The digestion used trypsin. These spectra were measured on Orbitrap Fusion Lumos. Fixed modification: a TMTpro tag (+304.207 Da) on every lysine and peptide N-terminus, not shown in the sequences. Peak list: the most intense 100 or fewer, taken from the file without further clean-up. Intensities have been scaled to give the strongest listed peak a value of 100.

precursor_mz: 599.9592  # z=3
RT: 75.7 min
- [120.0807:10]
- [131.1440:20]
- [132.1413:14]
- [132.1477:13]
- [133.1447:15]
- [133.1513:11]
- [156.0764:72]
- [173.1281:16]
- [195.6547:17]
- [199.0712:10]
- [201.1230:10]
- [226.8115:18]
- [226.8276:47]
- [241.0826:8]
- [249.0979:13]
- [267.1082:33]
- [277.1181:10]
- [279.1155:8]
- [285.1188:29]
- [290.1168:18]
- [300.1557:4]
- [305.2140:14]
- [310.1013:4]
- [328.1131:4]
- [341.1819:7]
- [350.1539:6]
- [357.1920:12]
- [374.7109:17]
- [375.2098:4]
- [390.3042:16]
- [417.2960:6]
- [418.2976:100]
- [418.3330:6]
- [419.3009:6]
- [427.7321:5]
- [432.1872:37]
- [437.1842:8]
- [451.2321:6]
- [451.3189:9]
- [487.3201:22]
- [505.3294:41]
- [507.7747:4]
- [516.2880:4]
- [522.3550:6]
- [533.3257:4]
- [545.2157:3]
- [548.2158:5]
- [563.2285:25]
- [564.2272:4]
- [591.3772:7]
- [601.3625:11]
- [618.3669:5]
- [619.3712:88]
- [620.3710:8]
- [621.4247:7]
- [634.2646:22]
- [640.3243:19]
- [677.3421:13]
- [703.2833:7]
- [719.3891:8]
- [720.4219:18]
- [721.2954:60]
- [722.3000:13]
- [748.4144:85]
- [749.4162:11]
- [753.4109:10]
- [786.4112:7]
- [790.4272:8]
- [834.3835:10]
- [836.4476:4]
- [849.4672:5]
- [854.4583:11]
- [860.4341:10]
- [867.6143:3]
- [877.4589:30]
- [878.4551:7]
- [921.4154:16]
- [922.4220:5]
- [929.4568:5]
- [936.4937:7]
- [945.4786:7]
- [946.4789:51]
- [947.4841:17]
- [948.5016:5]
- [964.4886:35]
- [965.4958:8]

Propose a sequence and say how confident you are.
- ISNEESISAMFEH	99%

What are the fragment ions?
120.08 = immonium F, 131.14 = reporter ion, 132.14 = reporter ion, 132.15 = reporter ion, 133.14 = reporter ion, 133.15 = reporter ion, 156.08 = y1+, 173.13 = int SI-CO, 201.12 = int SI, 267.11 = y2-H2O+, 277.12 = int FE, 279.12 = int MF, 285.12 = y2+, 290.12 = int SAM, 305.21 = intact tag, 350.15 = int AMF, 390.30 = a1+, 418.30 = b1+, 419.30 = b1+ M+1, 432.19 = y3+, 437.18 = int SAMF, 487.32 = b2-H2O+, 505.33 = b2+, 545.22 = y4-H2O+, 563.23 = y4+, 564.23 = y4+ M+1, 591.38 = a3+, 619.37 = b3+, 620.37 = b3+ M+1, 634.26 = y5+, 703.28 = y6-H2O+, 720.42 = a4+, 721.30 = y6+, 722.30 = y6+ M+1, 748.41 = b4+, 749.42 = b4+ M+1, 834.38 = y7+, 849.47 = a5+, 860.43 = b5-NH3+, 877.46 = b5+, 878.46 = b5+ M+1, 921.42 = y8+, 922.42 = y8+ M+1, 936.49 = a6+, 946.48 = b6-H2O+, 947.48 = b6-H2O+ M+1, 964.49 = b6+, 965.50 = b6+ M+1

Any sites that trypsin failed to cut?
None.